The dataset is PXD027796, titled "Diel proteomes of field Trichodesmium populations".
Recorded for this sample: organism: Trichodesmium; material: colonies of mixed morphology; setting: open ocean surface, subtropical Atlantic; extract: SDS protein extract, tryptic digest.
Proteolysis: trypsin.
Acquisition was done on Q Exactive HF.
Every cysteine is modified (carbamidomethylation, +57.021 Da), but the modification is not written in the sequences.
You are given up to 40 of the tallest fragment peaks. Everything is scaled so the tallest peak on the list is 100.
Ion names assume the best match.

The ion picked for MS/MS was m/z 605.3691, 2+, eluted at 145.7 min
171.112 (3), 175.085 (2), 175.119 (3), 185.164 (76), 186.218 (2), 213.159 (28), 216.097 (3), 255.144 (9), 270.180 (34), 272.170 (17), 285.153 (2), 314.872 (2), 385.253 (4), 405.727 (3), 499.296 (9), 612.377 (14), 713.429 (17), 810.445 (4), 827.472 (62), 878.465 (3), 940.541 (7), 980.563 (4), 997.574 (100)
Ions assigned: 175.12 [y(1)], 272.17 [y(2)], 385.25 [y(3)], 499.30 [y(4)], 612.38 [y(5)], 713.43 [y(6)], 827.47 [y(7)], 940.54 [y(8)], 997.57 [y(9)], 213.16 [b(2)], 270.18 [b(3)], 255.14 [y(2)-NH3], 810.45 [y(7)-NH3], 405.73 [y(7)-NH3 2+], 185.16 [a(2)], 171.11 [int(IG)], 216.10 [int(NT)], 285.15 [int(GIN)]
Best match: VIGINTLNLPR
Match probability: 0.99
Modified residues: none | Calculated mass: 1208.7241 Da | Bonds covered: 9 of 10 | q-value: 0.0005 | Order not shown by the fragments: V1-I2